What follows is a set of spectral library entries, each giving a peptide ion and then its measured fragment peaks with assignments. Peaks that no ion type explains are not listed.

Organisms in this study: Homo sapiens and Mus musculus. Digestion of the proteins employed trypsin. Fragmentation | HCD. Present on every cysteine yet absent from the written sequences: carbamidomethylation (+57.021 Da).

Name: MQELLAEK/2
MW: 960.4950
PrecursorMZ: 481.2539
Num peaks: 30
129.1019 26 y1-H2O
130.0859 17 y1-NH3
147.1124 36 y1
185.1287 8 internal LA
201.0865 5 internal AE
215.1384 17 internal EL-CO
232.1115 4 a2
243.0785 15 b2-NH3
243.1339 8 internal EL
258.1097 5 internal QE
258.1447 11 y2-H2O
260.1055 39 b2
276.1552 19 y2
314.1698 4 internal LAE
338.2065 6 internal ELL-H2O
347.1915 40 y3
356.2173 7 internal ELL
371.1927 6 internal QEL
389.1494 10 b3
406.7287 24 y7-H2O++
427.2522 6 internal ELLA
460.2784 32 y4
472.7383 7 precursor-NH3++
502.2290 3 b4
573.3610 27 y5
684.3876 16 y6-H2O
702.4016 100 y6
812.4491 9 y7-H2O
813.4324 62 y7-NH3
830.4591 44 y7
Chance of being right: 0.99